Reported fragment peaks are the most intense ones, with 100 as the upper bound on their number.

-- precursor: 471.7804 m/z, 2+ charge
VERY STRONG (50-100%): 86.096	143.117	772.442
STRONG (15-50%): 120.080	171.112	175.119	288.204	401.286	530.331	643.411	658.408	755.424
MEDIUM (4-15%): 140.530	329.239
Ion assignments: [(175.119, "y1"), (288.204, "y2"), (401.286, "y3"), (658.408, "y5"), (772.442, "y6"), (171.112, "b2"), (755.424, "y6-NH3"), (143.117, "a2"), (86.096, "imm. L/I")]
Call: GINWALIR
Est. probability: 50%
Runners-up: GLNWALIR 50%
I/L variants: identical fragment masses.

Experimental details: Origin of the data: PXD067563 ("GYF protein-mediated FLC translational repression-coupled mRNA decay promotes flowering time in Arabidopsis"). Sample source (organism): Arabidopsis thaliana. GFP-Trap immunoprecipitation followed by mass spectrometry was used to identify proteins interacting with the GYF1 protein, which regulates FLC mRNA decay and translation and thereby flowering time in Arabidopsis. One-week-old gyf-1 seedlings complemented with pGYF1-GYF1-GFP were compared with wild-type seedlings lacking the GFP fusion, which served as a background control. Experimental condition: material: seedlings; time: 1 week old; genotype: wild type; treatment: GFP-Trap pull-down; extract: GFP-Trap immunoprecipitate, on-bead digest. Cleaved with trypsin. The peptide ions were fragmented by HCD; the mass spectrometer was Orbitrap Eclipse.